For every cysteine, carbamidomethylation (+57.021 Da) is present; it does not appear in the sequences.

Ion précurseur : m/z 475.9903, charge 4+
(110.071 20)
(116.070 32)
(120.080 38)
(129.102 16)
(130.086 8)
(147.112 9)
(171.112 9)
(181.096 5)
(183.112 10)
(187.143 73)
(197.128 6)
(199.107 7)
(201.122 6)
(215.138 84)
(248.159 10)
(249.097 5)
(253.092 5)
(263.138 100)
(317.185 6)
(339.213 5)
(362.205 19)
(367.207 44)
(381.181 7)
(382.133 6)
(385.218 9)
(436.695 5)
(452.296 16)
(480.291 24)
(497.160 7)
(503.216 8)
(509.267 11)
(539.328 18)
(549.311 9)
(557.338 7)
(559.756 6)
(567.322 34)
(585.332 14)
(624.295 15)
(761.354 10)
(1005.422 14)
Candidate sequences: {"EVRLSPTIDEHDFNTK": 0.99}
Modified residues: none
Molecular formula: C82H129N23O29
Precursor error: -0.3 ppm
Explained intensity: 77%
Bonds covered: 10 of 15
Source protein: Translation initiation factor IF-3 (infC, P55872)
Position in protein: 88-103
Protein's organism: Bacillus subtilis
Observed mass: 1899.932 Da
Residues whose order the peaks leave open: E1-R3, L4-S5, P6-T7, D9-E10
Explained peaks: 215.14 is internal TI, 187.14 is internal TI-28, 367.21 is b3-18, 120.08 is immonium F, 567.32 is b5-18, 116.07 is y2-17^2, 480.29 is b4-18, 110.07 is immonium H, 362.21 is y3, 129.10 is y1-18, 624.30 is y5, 585.33 is b5, 1005.42 is y8, 509.27 is y4, 761.35 is y6, 248.16 is y2, 385.22 is b3, 171.11 is internal PT-28, 147.11 is y1, 130.09 is y1-17, 503.22 is y8^2, 381.18 is y6^2, 557.34 is a5, 199.11 is internal PT, 497.16 is internal DEHD, 559.76 is y9^2, 201.12 is a2, 382.13 is internal DEH, 197.13 is internal TI-18, 181.10 is internal PT-18, 253.09 is internal HD, 436.70 is y7-18^2

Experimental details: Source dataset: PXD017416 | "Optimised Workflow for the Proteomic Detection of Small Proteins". In terms of species, the sample is from Bacillus subtilis subsp. subtilis str. 168. Experimental condition: strain: 168 trp+; material: cells (intracellular proteins); extract: Lys-C digest; method: Q Exactive, HCD. Fragmentation technique: HCD.